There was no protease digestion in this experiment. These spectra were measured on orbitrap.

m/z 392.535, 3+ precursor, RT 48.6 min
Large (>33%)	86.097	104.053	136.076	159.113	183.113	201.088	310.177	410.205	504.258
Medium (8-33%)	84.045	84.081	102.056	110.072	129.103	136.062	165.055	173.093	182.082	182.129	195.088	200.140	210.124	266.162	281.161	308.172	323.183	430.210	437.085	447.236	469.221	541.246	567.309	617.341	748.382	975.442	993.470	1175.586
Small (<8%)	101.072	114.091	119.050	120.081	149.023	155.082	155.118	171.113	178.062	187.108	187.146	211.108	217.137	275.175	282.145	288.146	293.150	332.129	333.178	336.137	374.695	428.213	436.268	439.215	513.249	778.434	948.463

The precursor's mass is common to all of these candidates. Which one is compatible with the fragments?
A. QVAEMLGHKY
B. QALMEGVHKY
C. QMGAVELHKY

A
Matching b and y ions: 10 for A, 3 for B and 3 for C.

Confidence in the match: 99%
Fragment annotation: [(182.082, "y1"), (310.177, "y2"), (447.236, "y3"), (504.258, "y4"), (617.341, "y5"), (748.382, "y6"), (374.695, "y6 2+"), (439.215, "y7 2+"), (948.463, "y8"), (428.213, "b4"), (293.150, "y2-NH3"), (430.210, "y3-NH3"), (210.124, "b2-H2O"), (211.108, "b2-NH3"), (281.161, "b3-H2O"), (282.145, "b3-NH3"), (410.205, "b4-H2O"), (541.246, "b5-H2O"), (101.072, "a1"), (200.140, "a2"), (1175.586, "parent"), (171.113, "int(VA)"), (173.093, "int(AE-CO)"), (195.088, "int(GH)"), (201.088, "int(AE)"), (266.162, "int(HK)"), (308.172, "int(LGH)"), (323.183, "int(GHK)"), (332.129, "int(AEM)"), (436.268, "int(LGHK)"), (84.045, "imm(E-H2O)"), (84.081, "imm(K-NH3)"), (86.097, "imm(L/I)"), (102.056, "imm(E)"), (104.053, "imm(M)"), (110.072, "imm(H)"), (136.076, "imm(Y)")]